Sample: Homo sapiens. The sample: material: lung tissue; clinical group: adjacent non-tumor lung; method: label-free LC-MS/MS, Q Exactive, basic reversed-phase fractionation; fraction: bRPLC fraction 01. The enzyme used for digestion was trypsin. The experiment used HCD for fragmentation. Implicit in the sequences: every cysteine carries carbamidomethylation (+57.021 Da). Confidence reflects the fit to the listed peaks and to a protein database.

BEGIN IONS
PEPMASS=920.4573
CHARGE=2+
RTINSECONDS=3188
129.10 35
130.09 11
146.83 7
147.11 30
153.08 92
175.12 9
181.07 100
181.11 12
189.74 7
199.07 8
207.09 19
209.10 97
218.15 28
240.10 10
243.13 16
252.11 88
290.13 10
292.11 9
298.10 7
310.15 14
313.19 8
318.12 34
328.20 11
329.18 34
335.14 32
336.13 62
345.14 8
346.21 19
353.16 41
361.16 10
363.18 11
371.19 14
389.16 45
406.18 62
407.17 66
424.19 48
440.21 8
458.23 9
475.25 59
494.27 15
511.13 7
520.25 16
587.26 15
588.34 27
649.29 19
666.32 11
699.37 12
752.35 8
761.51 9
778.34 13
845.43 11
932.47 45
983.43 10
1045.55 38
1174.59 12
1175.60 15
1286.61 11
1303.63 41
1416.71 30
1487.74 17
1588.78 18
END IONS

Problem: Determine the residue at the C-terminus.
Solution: Lysine, symbol K.

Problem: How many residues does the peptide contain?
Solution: Its length is 16 residues.

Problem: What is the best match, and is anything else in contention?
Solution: (carb)-HATALEELSEQLEQAK
ID confidence: 99%

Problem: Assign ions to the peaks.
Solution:
- 181.07: b1+
- 153.08: a1+
- 252.11: b2+
- 406.18: b4-H2O+
- 475.25: y4+
- 424.19: b4+
- 932.47: y8+
- 1303.63: y11+
- 353.16: b3+
- 1045.55: y9+
- 129.10: y1-H2O+
- 329.18: y3-NH3+
- 335.14: b3-H2O+
- 1416.71: y12+
- 147.11: y1+
- 218.15: y2+
- 588.34: y5+
- 346.21: y3+
- 1588.78: y14+
- 1487.74: y13+
- 243.13: internal LE
- 371.19: internal EQL
- 699.37: y6-NH3+
- 1174.59: y10+
- 1286.61: y11-NH3+
- 666.32: b6+
- 845.43: y7+
- 130.09: y1-NH3+
- 328.20: y3-H2O+
- 458.23: y4-NH3+
- 345.14: internal SEQ

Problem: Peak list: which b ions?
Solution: b1, b2, b3, b4 and b6.

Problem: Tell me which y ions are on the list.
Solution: y1, y2, y3, y4, y5, y7, y8, y9, y10, y11, y12, y13 and y14.

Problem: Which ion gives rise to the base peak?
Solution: m/z 181.07 is due to b1+, that is, the first residue (H), charge 1+.